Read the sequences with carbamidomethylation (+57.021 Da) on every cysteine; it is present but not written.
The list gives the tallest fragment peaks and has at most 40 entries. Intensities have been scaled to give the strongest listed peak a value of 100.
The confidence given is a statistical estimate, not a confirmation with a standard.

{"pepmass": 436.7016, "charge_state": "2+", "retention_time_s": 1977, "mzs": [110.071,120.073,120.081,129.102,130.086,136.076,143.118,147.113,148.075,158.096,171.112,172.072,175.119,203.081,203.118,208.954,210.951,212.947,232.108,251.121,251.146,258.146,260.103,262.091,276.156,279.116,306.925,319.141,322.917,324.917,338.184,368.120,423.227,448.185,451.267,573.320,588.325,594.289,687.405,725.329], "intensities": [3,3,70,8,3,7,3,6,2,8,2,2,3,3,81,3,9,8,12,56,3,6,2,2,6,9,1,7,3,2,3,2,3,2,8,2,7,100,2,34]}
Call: FMGNFEK - 99%
Modifications: none; Chemical formula: C40H57N9O11S; Precursor mass error: -1.3 ppm; Bond coverage: 5 of 6; Taxon: Homo sapiens
Peak annotations: imm F at 120.08, y1-H2O at 129.10, y1-NH3 at 130.09, y1 at 147.11, GN internal at 172.07, a2 at 251.12, y2-H2O at 258.15, y2 at 276.16, b2 at 279.12, GNF internal at 319.14, y3 at 423.23, GNFE internal at 448.19, y5 at 594.29, y6 at 725.33

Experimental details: Taxon: Homo sapiens. Proteolytic enzyme: trypsin. Method used for fragmentation: HCD.